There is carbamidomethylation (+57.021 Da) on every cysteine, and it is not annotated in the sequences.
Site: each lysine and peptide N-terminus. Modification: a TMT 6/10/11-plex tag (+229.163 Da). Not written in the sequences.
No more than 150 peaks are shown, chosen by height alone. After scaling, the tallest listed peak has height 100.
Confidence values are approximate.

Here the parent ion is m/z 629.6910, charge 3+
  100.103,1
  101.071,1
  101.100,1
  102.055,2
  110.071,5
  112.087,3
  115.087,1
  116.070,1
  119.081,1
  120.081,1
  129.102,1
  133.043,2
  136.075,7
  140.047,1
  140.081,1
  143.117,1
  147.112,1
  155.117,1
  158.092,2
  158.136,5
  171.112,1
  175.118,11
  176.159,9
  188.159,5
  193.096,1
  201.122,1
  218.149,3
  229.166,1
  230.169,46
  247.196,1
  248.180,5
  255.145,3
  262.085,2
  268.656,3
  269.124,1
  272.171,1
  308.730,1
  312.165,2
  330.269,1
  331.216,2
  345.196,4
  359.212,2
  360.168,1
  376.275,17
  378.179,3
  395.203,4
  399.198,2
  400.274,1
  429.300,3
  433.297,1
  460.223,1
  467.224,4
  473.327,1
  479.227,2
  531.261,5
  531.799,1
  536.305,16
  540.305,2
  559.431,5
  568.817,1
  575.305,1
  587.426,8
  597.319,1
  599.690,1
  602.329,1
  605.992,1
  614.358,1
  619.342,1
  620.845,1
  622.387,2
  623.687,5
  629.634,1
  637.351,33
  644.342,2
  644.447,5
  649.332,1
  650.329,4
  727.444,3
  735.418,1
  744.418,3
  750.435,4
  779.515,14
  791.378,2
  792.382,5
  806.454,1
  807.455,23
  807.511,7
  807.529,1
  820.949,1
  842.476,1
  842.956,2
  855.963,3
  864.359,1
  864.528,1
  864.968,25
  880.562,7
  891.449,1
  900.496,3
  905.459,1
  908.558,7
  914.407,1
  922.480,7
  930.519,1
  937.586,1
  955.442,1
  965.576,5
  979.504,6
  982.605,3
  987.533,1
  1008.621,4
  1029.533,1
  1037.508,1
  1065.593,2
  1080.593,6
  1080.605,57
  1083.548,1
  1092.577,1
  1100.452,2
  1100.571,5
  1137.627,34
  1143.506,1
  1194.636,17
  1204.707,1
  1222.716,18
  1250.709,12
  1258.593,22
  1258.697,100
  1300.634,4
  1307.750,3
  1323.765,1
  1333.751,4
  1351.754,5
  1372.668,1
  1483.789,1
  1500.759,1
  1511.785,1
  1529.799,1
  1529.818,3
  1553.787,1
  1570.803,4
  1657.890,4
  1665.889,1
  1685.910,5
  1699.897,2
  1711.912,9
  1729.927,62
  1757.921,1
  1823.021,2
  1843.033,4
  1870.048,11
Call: KGYTGDGITCK
Probability: 99%
Modified residues: only the fixed ones | Matched intensity: 43% | Cleavages seen: 10 of 10 | From protein: EGF-like domain-containing protein (NEMVEDRAFT_v1g80370, A7RGE4) | Position in protein: 281-291 | Protein's organism: Nematostella vectensis | Observed mass: 1886.051 Da
Labelled peaks: 133.043 -> C(cam) immonium, 136.075 -> Y immonium, 230.169 -> intact tag, 268.656 -> y2++, 376.275 -> y1, 531.799 -> b6-H2O++, 536.305 -> y2, 559.431 -> a1, 587.426 -> b1, 619.342 -> y3-H2O, 623.687 -> precursor-H2O+++, 637.351 -> y3, 644.447 -> b2, 750.435 -> y4, 779.515 -> a3, 807.455 -> y5, 807.511 -> b3, 880.562 -> a4, 905.459 -> y6-NH3, 908.558 -> b4, 922.480 -> y6, 937.586 -> a5, 965.576 -> b5, 979.504 -> y7, 1080.605 -> b6, 1137.627 -> b7, 1222.716 -> a8, 1250.709 -> b8, 1300.634 -> y10, 1323.765 -> a9, 1333.751 -> b9-H2O, 1351.754 -> b9, 1483.789 -> a10, 1511.785 -> b10

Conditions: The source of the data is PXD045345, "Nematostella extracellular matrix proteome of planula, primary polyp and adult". The analysed material came from Nematostella vectensis. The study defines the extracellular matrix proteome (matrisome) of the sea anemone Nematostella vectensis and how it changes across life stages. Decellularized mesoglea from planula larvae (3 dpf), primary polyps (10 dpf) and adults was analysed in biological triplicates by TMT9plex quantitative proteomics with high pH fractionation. Conditions of this sample: material: decellularized mesoglea (extracellular matrix). The peptides result from digestion with trypsin. Instrument of acquisition: Q Exactive.